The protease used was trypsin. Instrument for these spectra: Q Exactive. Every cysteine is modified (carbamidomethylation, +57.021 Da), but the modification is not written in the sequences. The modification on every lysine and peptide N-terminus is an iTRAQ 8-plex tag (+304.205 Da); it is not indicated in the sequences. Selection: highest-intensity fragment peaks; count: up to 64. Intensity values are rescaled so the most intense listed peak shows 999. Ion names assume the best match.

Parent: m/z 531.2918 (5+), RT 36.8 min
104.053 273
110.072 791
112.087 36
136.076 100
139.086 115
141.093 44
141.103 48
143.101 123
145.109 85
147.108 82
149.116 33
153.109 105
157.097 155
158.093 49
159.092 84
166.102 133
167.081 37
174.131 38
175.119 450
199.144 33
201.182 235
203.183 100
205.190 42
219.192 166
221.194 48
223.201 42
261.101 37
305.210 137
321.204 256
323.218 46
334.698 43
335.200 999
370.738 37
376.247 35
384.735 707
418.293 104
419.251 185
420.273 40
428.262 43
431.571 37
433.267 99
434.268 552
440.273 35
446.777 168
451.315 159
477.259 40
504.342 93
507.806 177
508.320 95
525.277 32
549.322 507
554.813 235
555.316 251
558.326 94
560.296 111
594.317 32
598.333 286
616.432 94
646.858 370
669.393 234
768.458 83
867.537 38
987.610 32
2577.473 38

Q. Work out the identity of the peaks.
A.
175.12 y1 +R
446.78 y5++
554.81 y7++ +SE
598.33 y8++ +S
646.86 y9++ +P
431.57 y9+++
419.25 b1 +N
669.39 b3 +LH
335.20 b3++
768.46 b4 +V
384.74 b4++
867.54 b5 +V
434.27 b5++
507.81 b6++ +F
558.33 b7++ +T
158.09 y1-NH3
549.32 b7-H2O++
504.34 a2
199.14 internal-VV
104.05 Imm-M
110.07 Imm-H
112.09 Imm-R-NH3
305.21 whole tag
555.32 y7++ 13C

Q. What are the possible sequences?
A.
1. NLHVVFTMNPSSEGLKDR (0.99)

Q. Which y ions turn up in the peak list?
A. y1, y5, y7, y8 and y9.